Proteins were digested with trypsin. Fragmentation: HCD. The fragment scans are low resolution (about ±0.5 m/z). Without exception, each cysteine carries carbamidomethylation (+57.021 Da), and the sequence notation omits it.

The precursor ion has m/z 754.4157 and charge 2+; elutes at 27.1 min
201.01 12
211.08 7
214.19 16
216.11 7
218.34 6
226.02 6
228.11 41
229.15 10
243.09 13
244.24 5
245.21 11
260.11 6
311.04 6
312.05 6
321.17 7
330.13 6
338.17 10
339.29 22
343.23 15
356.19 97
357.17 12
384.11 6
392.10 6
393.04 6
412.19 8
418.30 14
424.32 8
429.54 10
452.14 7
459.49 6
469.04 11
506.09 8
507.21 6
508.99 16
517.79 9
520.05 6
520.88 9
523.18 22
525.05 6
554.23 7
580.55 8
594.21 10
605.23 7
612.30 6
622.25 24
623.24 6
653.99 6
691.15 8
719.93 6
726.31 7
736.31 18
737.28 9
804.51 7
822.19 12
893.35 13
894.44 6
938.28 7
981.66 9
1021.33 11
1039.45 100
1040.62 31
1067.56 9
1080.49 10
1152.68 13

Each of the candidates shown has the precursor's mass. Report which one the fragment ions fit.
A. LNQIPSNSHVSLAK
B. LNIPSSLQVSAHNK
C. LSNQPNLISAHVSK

A fits best. Matched b and y ions per candidate: 10 for A, 6 for B and 2 for C.

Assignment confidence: 0.99
Marked peaks: 418.30: y4, 1039.45: y10, 1152.68: y11, 228.11: b2, 356.19: b3, 201.01: y2-NH3, 211.08: b2-NH3, 338.17: b3-H2O, 339.29: b3-NH3, 452.14: b4-NH3, 357.17: b3 isotope, 1040.62: y10 isotope